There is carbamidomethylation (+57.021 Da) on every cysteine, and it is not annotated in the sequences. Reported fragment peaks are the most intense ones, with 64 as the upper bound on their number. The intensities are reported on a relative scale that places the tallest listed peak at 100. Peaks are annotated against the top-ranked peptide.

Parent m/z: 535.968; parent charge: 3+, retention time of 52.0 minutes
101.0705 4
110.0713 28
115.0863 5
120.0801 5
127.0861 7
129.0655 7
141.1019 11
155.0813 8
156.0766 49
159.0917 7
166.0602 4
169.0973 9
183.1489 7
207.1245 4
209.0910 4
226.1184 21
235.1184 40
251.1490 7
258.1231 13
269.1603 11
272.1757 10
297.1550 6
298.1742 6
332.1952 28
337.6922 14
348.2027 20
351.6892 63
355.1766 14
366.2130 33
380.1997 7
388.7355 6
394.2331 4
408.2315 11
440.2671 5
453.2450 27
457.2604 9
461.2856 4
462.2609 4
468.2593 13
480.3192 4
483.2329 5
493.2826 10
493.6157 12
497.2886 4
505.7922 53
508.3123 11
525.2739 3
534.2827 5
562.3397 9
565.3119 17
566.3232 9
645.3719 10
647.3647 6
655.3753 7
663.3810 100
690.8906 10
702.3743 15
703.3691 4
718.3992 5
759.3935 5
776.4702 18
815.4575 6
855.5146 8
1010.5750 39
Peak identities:
* 156.0766 = y1
* 269.1603 = y2
* 366.2130 = y3
* 453.2450 = y4
* 566.3232 = y5
* 663.3810 = y6
* 332.1952 = y6^2
* 776.4702 = y7
* 388.7355 = y7^2
* 457.2604 = y8^2
* 1010.5750 = y9
* 505.7922 = y9^2
* 562.3397 = y10^2
* 655.3753 = y11^2
* 690.8906 = y12^2
* 493.2826 = y13^3
* 129.0655 = b2
* 226.1184 = b3
* 297.1550 = b4
* 483.2329 = b5
* 251.1490 = y2-H2O
* 348.2027 = y3-H2O
* 645.3719 = y6-H2O
* 101.0705 = a2
* 127.0861 = int. GP-CO
* 141.1019 = int. PA-CO
* 155.0813 = int. GP
* 169.0973 = int. PA
* 207.1245 = int. PH-CO
* 235.1184 = int. PH
* 258.1231 = int. AW
* 298.1742 = int. PIS
* 355.1766 = int. PAW
* 461.2856 = int. IPHL
* 468.2593 = int. PAWI
* 508.3123 = int. PISPL
* 534.2827 = int. WIPH
* 565.3119 = int. PAWIP
* 702.3743 = int. PAWIPH
* 110.0713 = immonium H
* 159.0917 = immonium W
* 493.6157 = y13^3 13C
Top candidate: AGPAWIPHLPISPLH, very high
Theoretical neutral mass: 1604.8827 Da

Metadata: Experimental condition: run type: standard. Peptides were fragmented with HCD. Origin: chemical peptide synthesis.